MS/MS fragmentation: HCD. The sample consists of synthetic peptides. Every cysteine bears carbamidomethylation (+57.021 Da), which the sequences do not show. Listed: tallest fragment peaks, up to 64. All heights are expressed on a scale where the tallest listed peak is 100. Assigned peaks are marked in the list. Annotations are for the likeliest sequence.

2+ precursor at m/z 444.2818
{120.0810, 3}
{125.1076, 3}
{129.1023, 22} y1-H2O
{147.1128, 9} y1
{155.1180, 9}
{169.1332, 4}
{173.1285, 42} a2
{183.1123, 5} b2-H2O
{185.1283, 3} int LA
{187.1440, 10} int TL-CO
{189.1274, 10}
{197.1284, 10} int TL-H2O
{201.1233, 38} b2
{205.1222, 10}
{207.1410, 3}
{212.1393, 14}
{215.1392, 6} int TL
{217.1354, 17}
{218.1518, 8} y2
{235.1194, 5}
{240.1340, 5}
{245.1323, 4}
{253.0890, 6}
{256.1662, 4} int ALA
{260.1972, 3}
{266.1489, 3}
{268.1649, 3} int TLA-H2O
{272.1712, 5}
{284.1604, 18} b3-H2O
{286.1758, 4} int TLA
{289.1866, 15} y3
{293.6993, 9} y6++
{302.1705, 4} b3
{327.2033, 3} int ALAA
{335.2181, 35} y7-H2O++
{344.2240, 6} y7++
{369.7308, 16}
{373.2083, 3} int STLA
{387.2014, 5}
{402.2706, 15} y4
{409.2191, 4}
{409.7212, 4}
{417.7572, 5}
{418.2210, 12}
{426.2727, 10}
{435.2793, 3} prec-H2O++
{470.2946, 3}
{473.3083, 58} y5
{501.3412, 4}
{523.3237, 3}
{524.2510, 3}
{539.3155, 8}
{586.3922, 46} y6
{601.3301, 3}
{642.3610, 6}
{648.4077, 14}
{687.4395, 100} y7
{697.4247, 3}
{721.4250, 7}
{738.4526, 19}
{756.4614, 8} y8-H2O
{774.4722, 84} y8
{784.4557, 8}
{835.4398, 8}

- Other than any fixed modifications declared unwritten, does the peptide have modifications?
  Nope.

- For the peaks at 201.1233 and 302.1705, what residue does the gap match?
  Observed difference: 101.0472. Matching residue: threonine (T). Residue mass: 101.0477.

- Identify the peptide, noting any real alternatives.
  1. LSTLALAAK, probability 99%